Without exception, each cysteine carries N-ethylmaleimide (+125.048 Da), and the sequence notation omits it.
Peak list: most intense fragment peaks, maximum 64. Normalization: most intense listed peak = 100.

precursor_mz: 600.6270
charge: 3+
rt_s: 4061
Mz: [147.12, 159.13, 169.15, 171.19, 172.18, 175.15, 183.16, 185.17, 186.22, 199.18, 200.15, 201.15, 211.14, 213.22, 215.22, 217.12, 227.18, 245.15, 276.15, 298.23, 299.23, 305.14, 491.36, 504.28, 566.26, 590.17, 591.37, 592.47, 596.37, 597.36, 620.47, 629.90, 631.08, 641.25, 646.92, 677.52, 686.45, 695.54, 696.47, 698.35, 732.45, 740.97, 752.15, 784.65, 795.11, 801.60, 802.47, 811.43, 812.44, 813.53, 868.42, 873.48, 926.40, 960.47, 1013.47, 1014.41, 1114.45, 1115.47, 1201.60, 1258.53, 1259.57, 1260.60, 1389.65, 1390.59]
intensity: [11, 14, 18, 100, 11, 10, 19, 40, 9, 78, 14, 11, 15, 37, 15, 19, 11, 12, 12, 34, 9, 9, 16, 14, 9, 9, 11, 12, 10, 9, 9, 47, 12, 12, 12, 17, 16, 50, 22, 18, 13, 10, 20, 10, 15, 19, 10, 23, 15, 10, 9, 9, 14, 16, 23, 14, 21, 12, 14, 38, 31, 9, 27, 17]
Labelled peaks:
  147.12 y1 +K
  276.15 y2 +E
  504.28 y3 +C
  641.25 y4 +H
  698.35 y5 +G
  811.43 y6 +L
  926.40 y7 +D
  1013.47 y8 +S
  1114.45 y9 +T
  1201.60 y10 +S
  1258.53 y11 +G
  629.90 y11 2+
  1389.65 y12 +M
  695.54 y12 2+
  752.15 y13 2+ +L
  801.60 y14 2+ +V
  199.18 b2 +VV
  298.23 b3 +V
  686.45 b7
  592.47 y10-H2O 2+
  171.19 a2
  812.44 y6 13C
  1014.41 y8 13C
  1115.47 y9 13C
  1259.57 y11 13C
  1390.59 y12 13C
Sequences that fit:
* VVVLMGSTSDLGHCEK | 99%
Mods: only the fixed ones
Calculated monoisotopic mass: 1798.8594 Da
Bond coverage: 14 of 15
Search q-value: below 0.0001
Neutral mass: 1798.859 Da
Order taken from the database: none

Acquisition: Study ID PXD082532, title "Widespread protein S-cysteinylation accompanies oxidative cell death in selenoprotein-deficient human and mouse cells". The study covers Homo sapiens and Mus musculus. Recorded for this sample: extract: in-gel tryptic digest. The digestion used trypsin. For these measurements the instrument was Orbitrap Fusion Lumos and fragmentation was done by HCD. The fragment scans are low resolution (about ±0.5 m/z).